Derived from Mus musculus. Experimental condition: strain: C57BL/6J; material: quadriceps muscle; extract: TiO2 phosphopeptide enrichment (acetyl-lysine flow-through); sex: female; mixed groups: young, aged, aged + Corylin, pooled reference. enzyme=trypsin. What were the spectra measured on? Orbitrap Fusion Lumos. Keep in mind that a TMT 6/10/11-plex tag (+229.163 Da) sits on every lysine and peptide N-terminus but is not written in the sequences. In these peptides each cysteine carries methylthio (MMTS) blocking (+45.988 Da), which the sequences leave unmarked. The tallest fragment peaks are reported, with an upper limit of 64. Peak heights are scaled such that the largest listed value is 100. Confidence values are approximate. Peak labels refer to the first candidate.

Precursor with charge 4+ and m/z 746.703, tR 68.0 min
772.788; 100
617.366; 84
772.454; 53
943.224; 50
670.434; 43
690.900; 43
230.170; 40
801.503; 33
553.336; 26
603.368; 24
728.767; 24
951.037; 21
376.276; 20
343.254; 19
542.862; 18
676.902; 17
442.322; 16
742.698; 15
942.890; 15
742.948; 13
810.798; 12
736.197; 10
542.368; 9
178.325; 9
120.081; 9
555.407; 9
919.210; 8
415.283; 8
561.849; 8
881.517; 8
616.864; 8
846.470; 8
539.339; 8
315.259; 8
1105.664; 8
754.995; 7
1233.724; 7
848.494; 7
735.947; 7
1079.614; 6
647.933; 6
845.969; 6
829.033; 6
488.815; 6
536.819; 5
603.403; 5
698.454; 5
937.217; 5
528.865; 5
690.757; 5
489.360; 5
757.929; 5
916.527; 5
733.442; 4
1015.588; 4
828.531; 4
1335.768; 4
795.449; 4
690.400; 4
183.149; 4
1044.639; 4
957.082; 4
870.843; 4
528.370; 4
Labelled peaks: 376.276: y1 +K; 489.360: y2 +I; 603.403: y3 +N; 801.503: y5 +PT; 916.527: y6 +D; 536.819: y7 2+ +R; 795.449: y11 2+; 845.969: y12 2+ +T; 951.037: y14 2+ +PI; 772.454: y16 3+ +GK; 343.254: b1 +L; 442.322: b2 +V; 555.407: b3 +I; 542.368: b6 2+ +NGK; 315.259: a1; 120.081: Imm-F; 230.170: intact tag; 772.788: y16 3+ M+1; 846.470: y12 2+ M+1
What it could be:
* LVINGKPITIFQERDPTNIK, secure, 99%
Formula: C128[13C]12H234N31[15N]3O36
Calculated monoisotopic mass: 2982.7839 Da
Share of listed intensity explained: 39%
Bonds covered: 13 of 19
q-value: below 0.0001
Residues whose order the peaks leave open: G5-K6, P7-I8, I10-E13, P16-T17